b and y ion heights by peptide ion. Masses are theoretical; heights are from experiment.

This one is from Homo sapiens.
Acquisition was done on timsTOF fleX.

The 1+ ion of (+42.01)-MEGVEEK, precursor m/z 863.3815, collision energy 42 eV
-----
276.155: 72 y(2)
303.101: 52 b(2)
360.122: 91 b(3)
405.198: 72 y(3)
459.191: 100 b(4)
504.266: 47 y(4)
561.288: 76 y(5)
588.233: 65 b(5)
690.330: 87 y(6)
-----

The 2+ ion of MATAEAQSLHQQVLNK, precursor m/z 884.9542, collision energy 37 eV
-----
261.156: 46 y(2)
304.133: 73 b(3)
375.170: 50 b(4)
575.249: 63 b(6)
601.367: 51 y(5)
729.425: 100 y(6)
979.568: 49 y(8)
1040.483: 24 b(10)
1066.600: 53 y(9)
1265.696: 26 y(11)
1296.600: 39 b(12)
1395.669: 55 b(13)
-----

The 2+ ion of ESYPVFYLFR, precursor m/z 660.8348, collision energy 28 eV
-----
380.145: 34 b(3)
435.271: 71 y(3)
576.266: 53 b(5)
598.335: 66 y(4)
723.335: 43 b(6)
745.403: 100 y(5)
844.472: 38 y(6)
886.398: 48 b(7)
941.524: 96 y(7)
1104.588: 54 y(8)
-----

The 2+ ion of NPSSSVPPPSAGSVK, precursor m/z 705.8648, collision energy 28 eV
-----
212.103: 31 b(2)
390.235: 44 y(4)
473.199: 33 b(5)
572.267: 63 b(6)
645.357: 39 y(7)
742.409: 31 y(8)
839.462: 100 y(9)
938.531: 31 y(10)
1112.595: 23 y(12)
1199.627: 12 y(13)
1264.617: 6 b(14)
-----

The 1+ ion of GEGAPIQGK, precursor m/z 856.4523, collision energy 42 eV
-----
315.130: 48 b(4)
332.193: 66 y(3)
542.330: 100 y(5)
653.325: 64 b(7)
670.388: 72 y(7)
710.347: 43 b(8)
-----

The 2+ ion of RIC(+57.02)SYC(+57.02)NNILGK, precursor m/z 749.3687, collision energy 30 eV
-----
317.218: 100 y(3)
517.255: 43 b(4)
680.318: 54 b(5)
818.419: 36 y(7)
954.392: 51 b(7)
1181.519: 41 b(9)
-----

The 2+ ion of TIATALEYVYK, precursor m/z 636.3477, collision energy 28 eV
-----
286.176: 21 b(3)
387.224: 91 b(4)
409.245: 54 y(3)
458.261: 20 b(5)
571.345: 51 b(6)
572.308: 52 y(4)
700.388: 7 b(7)
701.350: 39 y(5)
814.435: 50 y(6)
863.451: 7 b(8)
885.472: 100 y(7)
986.519: 28 y(8)
1057.556: 76 y(9)
-----

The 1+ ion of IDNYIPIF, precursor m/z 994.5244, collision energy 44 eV
-----
343.161: 22 b(3)
376.223: 77 y(3)
489.307: 20 y(4)
506.225: 49 b(4)
619.309: 100 b(5)
716.361: 14 b(6)
829.445: 29 b(7)
-----

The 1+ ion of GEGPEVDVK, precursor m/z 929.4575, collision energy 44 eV
-----
361.208: 57 y(3)
460.277: 46 y(4)
470.188: 44 b(5)
684.284: 67 b(7)
743.393: 59 y(7)
783.352: 100 b(8)
-----

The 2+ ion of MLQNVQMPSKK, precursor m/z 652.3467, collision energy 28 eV
-----
275.208: 95 y(2)
459.293: 82 y(4)
590.333: 31 y(5)
718.392: 12 y(6)
817.460: 71 y(7)
931.503: 12 y(8)
1029.486: 100 b(9)
1059.562: 75 y(9)
-----

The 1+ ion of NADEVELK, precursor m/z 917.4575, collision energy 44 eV
-----
389.239: 81 y(3)
430.157: 72 b(4)
617.350: 91 y(5)
658.268: 100 b(6)
732.377: 78 y(6)
771.352: 51 b(7)
-----